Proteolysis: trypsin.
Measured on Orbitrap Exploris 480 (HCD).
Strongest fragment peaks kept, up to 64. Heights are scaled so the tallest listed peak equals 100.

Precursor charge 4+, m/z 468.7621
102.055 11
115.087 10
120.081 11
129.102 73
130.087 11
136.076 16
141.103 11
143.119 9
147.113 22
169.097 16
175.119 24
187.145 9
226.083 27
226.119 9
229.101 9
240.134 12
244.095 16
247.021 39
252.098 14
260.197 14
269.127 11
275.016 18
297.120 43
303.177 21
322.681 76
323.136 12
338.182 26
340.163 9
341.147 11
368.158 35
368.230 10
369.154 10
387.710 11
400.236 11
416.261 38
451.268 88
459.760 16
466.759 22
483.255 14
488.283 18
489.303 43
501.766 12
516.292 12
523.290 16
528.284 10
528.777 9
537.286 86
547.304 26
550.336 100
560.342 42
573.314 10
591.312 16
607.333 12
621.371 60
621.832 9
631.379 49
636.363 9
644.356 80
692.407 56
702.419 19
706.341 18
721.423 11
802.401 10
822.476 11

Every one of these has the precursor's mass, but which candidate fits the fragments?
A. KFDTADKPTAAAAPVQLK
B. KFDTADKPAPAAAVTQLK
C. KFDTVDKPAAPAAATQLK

C, peptide KFDTVDKPAAPAAATQLK. Series b and y, matched ions: 2 for A, 3 for B and 11 for C.

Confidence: near certain
Matched peaks:
120.08 Imm-F
129.10 y1-H2O
130.09 y1-NH3
147.11 y1
240.13 int(PAA)
260.20 y2
368.23 int(KPAA)
400.24 y8(2+)
489.30 y4
501.77 b9(2+)
528.28 b10-H2O(2+)
528.78 b10-NH3(2+)
537.29 b10(2+)
560.34 y5
591.31 b5
631.38 y6
702.42 y7
706.34 b6